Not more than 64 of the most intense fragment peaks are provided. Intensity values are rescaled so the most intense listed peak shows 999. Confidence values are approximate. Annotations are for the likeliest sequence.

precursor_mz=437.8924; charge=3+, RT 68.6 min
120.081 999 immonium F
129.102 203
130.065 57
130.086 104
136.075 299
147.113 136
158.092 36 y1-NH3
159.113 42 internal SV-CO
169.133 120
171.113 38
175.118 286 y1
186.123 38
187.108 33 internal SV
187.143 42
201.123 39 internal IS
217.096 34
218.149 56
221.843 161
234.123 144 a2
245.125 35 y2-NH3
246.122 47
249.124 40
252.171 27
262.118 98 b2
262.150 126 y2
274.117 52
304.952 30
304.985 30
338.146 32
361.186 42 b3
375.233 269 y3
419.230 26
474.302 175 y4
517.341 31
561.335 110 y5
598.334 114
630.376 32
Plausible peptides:
* NFVENFSVISR - confident
Monoisotopic mass: 1310.6619 Da
Precursor mass error: -5.0 ppm
Share of listed intensity explained: 58%
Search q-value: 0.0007
From protein: Elongator complex protein 2 (Elp2, Q91WG4)
Location: 471-481
Species: Mus musculus
Neutral mass: 1310.655 Da
Residues the ladder does not order: N1-F2, E4-F6

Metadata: Sample: Mus musculus. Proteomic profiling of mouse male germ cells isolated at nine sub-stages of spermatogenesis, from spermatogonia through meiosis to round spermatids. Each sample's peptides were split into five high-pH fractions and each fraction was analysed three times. Recorded for this sample: material: male germ cells; fraction: fraction 4. Cleavage enzyme: trypsin. Mass spectrometer: Q Exactive HF. Fragmentation method: HCD.